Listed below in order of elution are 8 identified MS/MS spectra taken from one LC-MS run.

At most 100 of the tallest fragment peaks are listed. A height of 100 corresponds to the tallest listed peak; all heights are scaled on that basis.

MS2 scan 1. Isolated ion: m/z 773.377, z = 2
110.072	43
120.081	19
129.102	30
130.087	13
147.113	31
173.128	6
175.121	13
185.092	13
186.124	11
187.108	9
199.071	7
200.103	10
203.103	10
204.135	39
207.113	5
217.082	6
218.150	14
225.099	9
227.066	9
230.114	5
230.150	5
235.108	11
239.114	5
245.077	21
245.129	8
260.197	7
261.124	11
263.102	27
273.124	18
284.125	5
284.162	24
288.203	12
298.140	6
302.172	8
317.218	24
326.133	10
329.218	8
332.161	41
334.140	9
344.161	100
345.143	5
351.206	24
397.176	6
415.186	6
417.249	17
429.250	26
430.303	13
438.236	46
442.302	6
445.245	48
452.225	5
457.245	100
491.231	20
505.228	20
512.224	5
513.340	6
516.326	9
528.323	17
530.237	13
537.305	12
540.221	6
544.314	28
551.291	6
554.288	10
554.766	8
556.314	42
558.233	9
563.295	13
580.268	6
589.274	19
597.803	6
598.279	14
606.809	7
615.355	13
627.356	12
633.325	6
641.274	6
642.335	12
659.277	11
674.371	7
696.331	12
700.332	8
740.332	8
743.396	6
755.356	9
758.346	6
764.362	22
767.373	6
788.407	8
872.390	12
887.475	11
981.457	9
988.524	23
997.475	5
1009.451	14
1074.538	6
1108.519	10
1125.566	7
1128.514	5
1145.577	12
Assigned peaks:
110.07 → H immonium
120.08 → F immonium
129.10 → y1-H2O+
130.09 → y1-NH3+
147.11 → y1+
186.12 → y2-H2O+
187.11 → y2-NH3+
204.14 → y2+
235.11 → a2+
263.10 → b2+
334.14 → b3+
351.21 → y3+
438.24 → y4+
452.23 → int(HTVN)
505.23 → b9++
530.24 → a5+
537.31 → y5+
540.22 → b5-H2O+
554.29 → y10-H2O++
554.77 → b10++
558.23 → b5+
563.30 → y10++
589.27 → b11-H2O++
597.80 → y11-H2O++
598.28 → b11++
606.81 → y11++
633.33 → y12-H2O++
641.27 → b6-H2O+
642.34 → y12++
659.28 → b6+
740.33 → b7-H2O+
758.35 → b7+
788.41 → y7+
872.39 → b8+
887.48 → y8+
981.46 → a9+
988.52 → y9+
1009.45 → b9+
1108.52 → b10+
Proposed peptides:
  FDASHTVNHVSFGK	0.99

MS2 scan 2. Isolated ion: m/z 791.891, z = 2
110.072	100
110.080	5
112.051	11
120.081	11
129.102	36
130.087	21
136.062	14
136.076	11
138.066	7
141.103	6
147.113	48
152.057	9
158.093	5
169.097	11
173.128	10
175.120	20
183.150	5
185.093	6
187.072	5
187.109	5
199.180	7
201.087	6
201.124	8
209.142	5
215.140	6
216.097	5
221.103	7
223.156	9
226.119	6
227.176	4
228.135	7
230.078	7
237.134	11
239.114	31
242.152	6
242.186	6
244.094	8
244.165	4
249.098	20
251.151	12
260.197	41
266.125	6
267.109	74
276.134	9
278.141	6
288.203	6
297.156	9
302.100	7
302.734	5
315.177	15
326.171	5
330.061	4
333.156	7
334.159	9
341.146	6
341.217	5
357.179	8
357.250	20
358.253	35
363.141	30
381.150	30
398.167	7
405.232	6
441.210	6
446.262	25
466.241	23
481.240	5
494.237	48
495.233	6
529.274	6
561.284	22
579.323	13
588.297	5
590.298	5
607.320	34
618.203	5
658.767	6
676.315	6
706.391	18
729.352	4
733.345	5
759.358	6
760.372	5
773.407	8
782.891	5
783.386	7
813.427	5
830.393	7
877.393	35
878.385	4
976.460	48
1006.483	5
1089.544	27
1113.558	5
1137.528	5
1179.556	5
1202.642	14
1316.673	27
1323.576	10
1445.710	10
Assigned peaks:
110.07 → H immonium
129.10 → y1-H2O+
130.09 → y1-NH3+
147.11 → y1+
169.10 → int(VS-H2O)
187.07 → int(GE)
187.11 → int(VS)
199.18 → int(LI-CO)
216.10 → int(EN-CO)
227.18 → int(LI)
228.14 → int(NL)
230.08 → int(GGD)
239.11 → a2+
242.19 → y2-H2O+
244.09 → int(EN)
249.10 → b2-H2O+
260.20 → y2+
267.11 → b2+
302.10 → int(DGE)
341.22 → int(NLI)
357.18 → int(ENL)
363.14 → b3-H2O+
381.15 → b3+
446.26 → y4+
466.24 → a4+
494.24 → b4+
561.28 → y5+
579.32 → a5+
590.30 → b5-NH3+
607.32 → b5+
676.32 → y6+
706.39 → b6+
733.35 → y7+
782.89 → precursor-H2O++
783.39 → precursor-NH3++
877.39 → y9+
976.46 → y10+
1089.54 → y11+
1137.53 → b11+
1316.67 → y13+
1323.58 → b13+
1445.71 → y14+
Proposed peptides:
  HENLIVSGGDDGELK	0.99

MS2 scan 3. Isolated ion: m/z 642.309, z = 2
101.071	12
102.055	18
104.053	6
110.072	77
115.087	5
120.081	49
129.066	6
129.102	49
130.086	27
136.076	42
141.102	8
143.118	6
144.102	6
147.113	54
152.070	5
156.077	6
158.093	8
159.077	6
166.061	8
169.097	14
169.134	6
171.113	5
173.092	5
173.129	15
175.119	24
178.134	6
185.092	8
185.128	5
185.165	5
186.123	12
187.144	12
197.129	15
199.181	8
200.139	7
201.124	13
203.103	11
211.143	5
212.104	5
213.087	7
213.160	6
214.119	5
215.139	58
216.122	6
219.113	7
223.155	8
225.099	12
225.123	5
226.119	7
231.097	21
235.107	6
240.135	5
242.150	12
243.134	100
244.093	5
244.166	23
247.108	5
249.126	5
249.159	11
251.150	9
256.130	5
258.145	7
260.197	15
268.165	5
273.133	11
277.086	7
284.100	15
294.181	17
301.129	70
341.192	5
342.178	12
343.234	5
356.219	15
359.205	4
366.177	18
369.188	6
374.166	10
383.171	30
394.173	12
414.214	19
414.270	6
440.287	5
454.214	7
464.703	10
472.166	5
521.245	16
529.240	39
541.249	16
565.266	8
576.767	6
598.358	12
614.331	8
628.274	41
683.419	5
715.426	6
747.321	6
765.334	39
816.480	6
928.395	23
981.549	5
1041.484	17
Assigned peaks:
102.06 → E immonium
110.07 → H immonium
120.08 → F immonium
129.10 → y1-H2O+
130.09 → y1-NH3+
136.08 → Y immonium
147.11 → y1+
215.14 → a2+
225.10 → int(HS)
225.12 → b2-H2O+
243.13 → b2+
273.13 → int(YH-CO)
294.18 → y2+
301.13 → int(YH)
356.22 → b3+
374.17 → y6-H2O++
383.17 → y6++
414.21 → int(LYH)
454.21 → y3+
464.70 → y7++
521.25 → y8++
541.25 → y4+
576.77 → y9-H2O++
628.27 → y5+
747.32 → y6-H2O+
765.33 → y6+
928.40 → y7+
1041.48 → y8+
Proposed peptides:
  LELYHSSC(+57.02)FK	0.99

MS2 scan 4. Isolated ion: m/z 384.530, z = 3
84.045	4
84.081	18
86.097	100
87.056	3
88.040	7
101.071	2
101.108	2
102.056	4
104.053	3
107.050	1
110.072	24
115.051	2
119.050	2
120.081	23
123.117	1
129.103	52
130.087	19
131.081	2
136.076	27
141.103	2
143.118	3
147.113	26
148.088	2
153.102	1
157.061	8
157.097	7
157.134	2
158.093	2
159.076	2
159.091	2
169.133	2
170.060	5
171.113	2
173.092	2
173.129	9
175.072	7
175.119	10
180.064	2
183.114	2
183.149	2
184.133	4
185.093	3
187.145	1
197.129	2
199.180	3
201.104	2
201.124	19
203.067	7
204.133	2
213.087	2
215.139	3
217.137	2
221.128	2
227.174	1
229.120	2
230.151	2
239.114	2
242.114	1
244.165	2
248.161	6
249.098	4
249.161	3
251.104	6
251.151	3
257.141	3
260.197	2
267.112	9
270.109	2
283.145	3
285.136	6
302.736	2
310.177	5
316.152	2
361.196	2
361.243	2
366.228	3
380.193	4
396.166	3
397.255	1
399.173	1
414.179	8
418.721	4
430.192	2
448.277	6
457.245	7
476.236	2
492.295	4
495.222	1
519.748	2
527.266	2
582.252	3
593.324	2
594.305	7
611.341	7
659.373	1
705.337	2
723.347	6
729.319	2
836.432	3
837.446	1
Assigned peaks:
84.05 → E-H2O immonium
84.08 → K-NH3 immonium
86.10 → L/I immonium
88.04 → D immonium
101.11 → K immonium
102.06 → E immonium
110.07 → H immonium
120.08 → F immonium
129.10 → y1-H2O+
130.09 → y1-NH3+
136.08 → Y immonium
147.11 → y1+
173.13 → a2+
175.07 → int(SD-CO)
183.11 → b2-H2O+
201.12 → b2+
203.07 → int(SD)
229.12 → int(DI)
257.14 → int(HF-CO)
285.14 → int(HF)
310.18 → y2+
316.15 → b3+
380.19 → int(IEH)
396.17 → int(EHF-H2O)
414.18 → int(EHF)
418.72 → y6++
457.25 → y3+
476.24 → y7++
495.22 → int(DIEH)
519.75 → y8++
527.27 → int(IEHF)
594.31 → y4+
705.34 → y5-H2O+
723.35 → y5+
836.43 → y6+
Proposed peptides:
  LSDIEHFYK	0.99

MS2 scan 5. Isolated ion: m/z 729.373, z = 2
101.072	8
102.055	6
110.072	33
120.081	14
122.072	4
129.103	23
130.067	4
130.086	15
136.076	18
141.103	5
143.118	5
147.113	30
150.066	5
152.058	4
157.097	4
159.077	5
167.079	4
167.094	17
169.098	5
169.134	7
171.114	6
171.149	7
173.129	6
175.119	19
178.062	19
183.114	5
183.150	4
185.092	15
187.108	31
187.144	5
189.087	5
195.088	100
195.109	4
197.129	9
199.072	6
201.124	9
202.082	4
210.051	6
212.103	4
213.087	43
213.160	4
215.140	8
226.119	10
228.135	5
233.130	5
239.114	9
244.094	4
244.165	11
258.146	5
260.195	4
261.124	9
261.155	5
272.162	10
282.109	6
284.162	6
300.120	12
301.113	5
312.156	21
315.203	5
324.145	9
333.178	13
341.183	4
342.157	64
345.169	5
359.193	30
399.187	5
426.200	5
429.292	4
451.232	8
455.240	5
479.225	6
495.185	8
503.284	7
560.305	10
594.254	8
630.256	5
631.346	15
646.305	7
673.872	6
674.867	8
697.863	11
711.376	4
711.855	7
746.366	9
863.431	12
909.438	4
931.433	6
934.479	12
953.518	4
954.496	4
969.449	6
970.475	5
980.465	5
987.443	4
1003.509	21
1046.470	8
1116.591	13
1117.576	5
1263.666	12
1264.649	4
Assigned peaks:
102.06 → E immonium
110.07 → H immonium
120.08 → F immonium
129.10 → y1-H2O+
130.09 → y1-NH3+
147.11 → y1+
167.09 → a2+
195.09 → b2+
228.14 → int(GGI)
244.09 → int(DAG)
258.15 → y2-H2O+
272.16 → int(IGT)
301.11 → int(DAGG)
324.15 → b3-H2O+
333.18 → y3+
342.16 → b3+
455.24 → b4+
503.28 → y5+
560.31 → y6+
631.35 → y7+
746.37 → y8+
1003.51 → y11+
1116.59 → y12+
1263.67 → y13+
Proposed peptides:
  GHFIGTVDAGGIGEK	0.99

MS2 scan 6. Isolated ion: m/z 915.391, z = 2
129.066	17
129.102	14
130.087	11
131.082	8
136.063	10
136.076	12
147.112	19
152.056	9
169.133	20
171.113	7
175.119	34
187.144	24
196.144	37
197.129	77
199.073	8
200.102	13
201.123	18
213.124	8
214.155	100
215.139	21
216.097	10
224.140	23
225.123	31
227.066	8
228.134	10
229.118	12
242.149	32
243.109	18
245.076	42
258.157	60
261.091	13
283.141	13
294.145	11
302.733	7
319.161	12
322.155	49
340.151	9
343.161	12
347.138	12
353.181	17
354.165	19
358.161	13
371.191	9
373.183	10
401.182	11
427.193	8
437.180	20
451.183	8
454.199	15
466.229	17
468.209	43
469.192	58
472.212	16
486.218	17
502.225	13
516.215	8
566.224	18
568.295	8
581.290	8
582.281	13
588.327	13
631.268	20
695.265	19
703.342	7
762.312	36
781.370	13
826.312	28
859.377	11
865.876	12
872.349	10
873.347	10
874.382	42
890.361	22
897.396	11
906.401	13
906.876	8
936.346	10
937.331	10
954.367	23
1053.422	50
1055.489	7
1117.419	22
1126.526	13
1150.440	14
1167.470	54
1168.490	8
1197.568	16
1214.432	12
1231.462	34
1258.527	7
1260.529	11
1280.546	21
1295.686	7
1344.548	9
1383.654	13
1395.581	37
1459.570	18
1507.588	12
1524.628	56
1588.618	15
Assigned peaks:
136.08 → Y immonium
175.12 → y1+
214.16 → a2+
224.14 → b2-H2O+
225.12 → b2-NH3+
242.15 → b2+
258.16 → y2-CH4SO+
322.16 → y2+
340.15 → int(IED-H2O)
343.16 → int(DLN)
353.18 → b3-H2O+
354.17 → b3-NH3+
358.16 → int(IED)
371.19 → b3+
373.18 → y3-CH4SO+
437.18 → y3+
468.21 → b4-H2O+
469.19 → b4-NH3+
486.22 → b4+
502.23 → y4-CH4SO+
566.22 → y4+
581.29 → b5-H2O+
582.28 → b5-NH3+
631.27 → y5-CH4SO+
695.27 → y5+
826.31 → y6+
859.38 → b7-NH3+
890.36 → y7-CH4SO+
906.88 → precursor-NH3++
936.35 → y7-H2O+
937.33 → y7-NH3+
954.37 → y7+
1053.42 → y8-CH4SO+
1117.42 → y8+
1167.47 → y9-CH4SO+
1214.43 → y9-NH3+
1231.46 → y9+
1280.55 → y10-CH4SO+
1344.55 → y10+
1395.58 → y11-CH4SO+
1459.57 → y11+
1524.63 → y12-CH4SO+
1588.62 → y12+
Proposed peptides:
  QIEDLNYQMEEDM(+15.99)R	0.99

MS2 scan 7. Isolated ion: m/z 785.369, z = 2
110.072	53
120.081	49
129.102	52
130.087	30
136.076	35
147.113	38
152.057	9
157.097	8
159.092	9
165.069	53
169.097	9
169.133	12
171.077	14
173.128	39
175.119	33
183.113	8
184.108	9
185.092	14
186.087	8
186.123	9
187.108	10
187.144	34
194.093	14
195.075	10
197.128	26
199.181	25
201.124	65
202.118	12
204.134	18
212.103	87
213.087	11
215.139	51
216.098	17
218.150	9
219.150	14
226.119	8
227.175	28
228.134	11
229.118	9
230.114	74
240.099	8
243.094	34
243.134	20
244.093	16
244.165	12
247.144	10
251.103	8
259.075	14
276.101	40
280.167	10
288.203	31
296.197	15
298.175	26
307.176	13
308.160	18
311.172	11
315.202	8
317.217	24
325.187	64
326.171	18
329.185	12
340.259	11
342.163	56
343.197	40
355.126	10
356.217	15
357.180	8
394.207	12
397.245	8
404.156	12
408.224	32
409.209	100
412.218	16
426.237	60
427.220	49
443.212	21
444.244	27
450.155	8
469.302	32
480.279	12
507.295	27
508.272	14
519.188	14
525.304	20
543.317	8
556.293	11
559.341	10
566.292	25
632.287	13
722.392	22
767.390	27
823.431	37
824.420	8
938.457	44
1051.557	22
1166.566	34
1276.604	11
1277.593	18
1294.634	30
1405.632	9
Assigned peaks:
136.08 → Y immonium
212.10 → b2-CH4SO+
259.08 → b2-NH3+
276.10 → b2+
288.20 → y2+
404.16 → b3+
412.22 → y7++
519.19 → b4+
566.29 → y4+
823.43 → y7+
938.46 → y8+
1166.57 → y10+
1276.60 → y11-H2O+
1277.59 → y11-NH3+
1294.63 → y11+
Proposed peptides:
  M(+15.99)QQDIDTGVYDRI	0.99

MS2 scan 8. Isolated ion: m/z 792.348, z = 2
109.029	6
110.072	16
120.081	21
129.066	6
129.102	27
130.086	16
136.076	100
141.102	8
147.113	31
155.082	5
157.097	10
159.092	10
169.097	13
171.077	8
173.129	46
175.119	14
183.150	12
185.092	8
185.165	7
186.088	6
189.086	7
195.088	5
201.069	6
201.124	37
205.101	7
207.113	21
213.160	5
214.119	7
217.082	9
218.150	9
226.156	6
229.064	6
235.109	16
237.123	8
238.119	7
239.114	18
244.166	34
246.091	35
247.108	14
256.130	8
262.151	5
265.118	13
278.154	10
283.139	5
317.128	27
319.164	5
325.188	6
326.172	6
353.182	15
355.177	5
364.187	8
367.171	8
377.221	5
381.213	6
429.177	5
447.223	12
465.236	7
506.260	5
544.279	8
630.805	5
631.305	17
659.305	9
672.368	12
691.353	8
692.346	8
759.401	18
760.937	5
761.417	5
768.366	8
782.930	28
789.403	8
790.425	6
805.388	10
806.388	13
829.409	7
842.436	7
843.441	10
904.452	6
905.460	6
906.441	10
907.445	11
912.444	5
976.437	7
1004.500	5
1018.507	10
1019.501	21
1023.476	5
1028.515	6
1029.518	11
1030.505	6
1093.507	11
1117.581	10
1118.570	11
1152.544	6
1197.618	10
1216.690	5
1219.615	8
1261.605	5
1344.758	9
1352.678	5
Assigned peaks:
129.10 → y1-H2O+
130.09 → y1-NH3+
136.08 → Y immonium
147.11 → y1+
201.12 → y2-NH3+
218.15 → y2+
229.06 → b2-NH3+
246.09 → b2+
317.13 → b3+
364.19 → y3-NH3+
381.21 → y3+
544.28 → y4+
659.31 → y5+
829.41 → y7+
912.44 → y8-CH4SO+
976.44 → y8+
Proposed peptides:
  MNAYQM(+15.99)AVDYYAK	0.99
Likely co-fragmented peptide: SLYTVNVNGQEVMK (2+), giving y2+ 278.15, y3+ 377.22, b4+ 465.24, y7+ 805.39, y8+ 904.45

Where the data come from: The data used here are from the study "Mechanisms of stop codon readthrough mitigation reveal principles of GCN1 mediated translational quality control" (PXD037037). Species in the dataset: Caenorhabditis elegans and Homo sapiens. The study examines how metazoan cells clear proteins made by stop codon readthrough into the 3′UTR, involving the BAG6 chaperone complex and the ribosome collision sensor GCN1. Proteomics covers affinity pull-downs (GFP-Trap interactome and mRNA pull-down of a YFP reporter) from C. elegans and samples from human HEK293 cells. Protease for the digest: trypsin. Setup: Q Exactive HF, HCD.